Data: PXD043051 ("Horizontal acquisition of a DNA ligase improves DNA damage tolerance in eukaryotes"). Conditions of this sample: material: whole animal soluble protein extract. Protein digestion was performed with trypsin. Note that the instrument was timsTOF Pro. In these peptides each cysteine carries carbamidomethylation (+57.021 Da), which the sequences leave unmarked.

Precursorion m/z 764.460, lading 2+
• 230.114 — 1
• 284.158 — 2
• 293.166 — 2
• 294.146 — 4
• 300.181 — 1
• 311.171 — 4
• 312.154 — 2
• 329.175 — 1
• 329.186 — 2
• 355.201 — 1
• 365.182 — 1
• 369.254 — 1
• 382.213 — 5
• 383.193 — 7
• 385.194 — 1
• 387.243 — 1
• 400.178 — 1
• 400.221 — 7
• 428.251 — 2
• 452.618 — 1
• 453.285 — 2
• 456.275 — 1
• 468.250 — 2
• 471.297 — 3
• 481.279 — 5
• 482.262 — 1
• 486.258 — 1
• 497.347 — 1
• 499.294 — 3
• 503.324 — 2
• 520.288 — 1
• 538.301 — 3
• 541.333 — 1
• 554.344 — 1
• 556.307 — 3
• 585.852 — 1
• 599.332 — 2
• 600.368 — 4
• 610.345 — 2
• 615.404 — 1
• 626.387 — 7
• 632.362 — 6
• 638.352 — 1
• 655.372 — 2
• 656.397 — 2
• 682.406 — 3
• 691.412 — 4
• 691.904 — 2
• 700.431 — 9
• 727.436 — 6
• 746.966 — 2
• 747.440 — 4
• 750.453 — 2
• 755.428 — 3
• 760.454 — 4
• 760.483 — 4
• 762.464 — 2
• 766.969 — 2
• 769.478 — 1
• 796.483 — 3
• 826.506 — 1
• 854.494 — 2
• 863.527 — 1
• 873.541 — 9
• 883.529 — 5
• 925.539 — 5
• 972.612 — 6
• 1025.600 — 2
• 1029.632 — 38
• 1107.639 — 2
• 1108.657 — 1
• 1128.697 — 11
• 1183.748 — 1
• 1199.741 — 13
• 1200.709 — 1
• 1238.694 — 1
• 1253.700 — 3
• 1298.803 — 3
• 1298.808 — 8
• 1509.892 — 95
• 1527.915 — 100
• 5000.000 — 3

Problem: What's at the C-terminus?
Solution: K = lysine.

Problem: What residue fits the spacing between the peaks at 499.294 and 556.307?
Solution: Delta = 57.013; match: glycine (G) (residue mass 57.021).

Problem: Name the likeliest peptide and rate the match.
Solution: {"QTVAVGVIKEVEKK": "99%"}

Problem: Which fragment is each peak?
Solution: precursor at 1527.915; y9 at 1029.632; y11 at 1199.741; y10 at 1128.697; y7 at 873.541; y13^2 at 700.431; b4-NH3 at 383.193; b4 at 400.221; y8 at 972.612; y5 at 632.362; b4-H2O at 382.213; b5-H2O at 481.279; b3-H2O at 311.171; b13^2 at 691.412; y11^2 at 600.368; y6 at 760.454; b6 at 556.307; a5 at 471.297; b6-H2O at 538.301; y12 at 1298.803; b13-H2O^2 at 682.406; b5 at 499.294; b12 at 1253.700; y4 at 503.324; b3-NH3 at 312.154; b3 at 329.186; b11-NH3 at 1107.639; b8-H2O at 750.453; b10 at 1025.600; y13-NH3^2 at 691.904; b7 at 655.372; b7-NH3 at 638.352; b5-NH3 at 482.262; b2 at 230.114; int KEVE at 486.258

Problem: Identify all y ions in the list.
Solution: y4, y5, y6, y7, y8, y9, y10, y11, y12 and y13.